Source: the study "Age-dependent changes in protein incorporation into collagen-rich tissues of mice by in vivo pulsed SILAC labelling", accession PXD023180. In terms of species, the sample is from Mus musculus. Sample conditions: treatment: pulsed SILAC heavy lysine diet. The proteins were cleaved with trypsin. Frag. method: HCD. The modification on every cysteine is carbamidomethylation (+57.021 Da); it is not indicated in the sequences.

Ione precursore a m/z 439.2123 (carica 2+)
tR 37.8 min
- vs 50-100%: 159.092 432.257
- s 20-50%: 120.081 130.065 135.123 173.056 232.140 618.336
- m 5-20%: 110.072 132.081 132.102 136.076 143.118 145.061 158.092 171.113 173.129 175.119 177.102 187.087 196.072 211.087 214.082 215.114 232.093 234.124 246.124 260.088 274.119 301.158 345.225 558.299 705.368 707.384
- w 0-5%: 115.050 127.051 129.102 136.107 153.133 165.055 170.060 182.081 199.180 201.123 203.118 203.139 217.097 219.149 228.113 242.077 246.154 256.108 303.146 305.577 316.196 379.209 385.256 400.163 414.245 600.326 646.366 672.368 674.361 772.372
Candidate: DGSWSIGR [very strong]
Modifications: none | Precursor mass error: +1.2 ppm | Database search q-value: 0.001 | Measured neutral mass: 876.410 Da | Specificity: one end was not made by the enzyme
Peak identities:
143.12 IG-CO internal
145.06 a2
158.09 y1-NH3
159.09 immonium W
171.11 IG internal
173.06 b2
173.13 SI-CO internal
175.12 y1
201.12 SI internal
215.11 y2-NH3
232.09 a3
232.14 y2
242.08 b3-H2O
246.12 SW-CO internal
256.11 SW-H2O internal
260.09 b3
274.12 SW internal
301.16 y5-NH3(2+)
345.23 y3
414.25 y4-H2O
432.26 y4
600.33 y5-H2O
618.34 y5
705.37 y6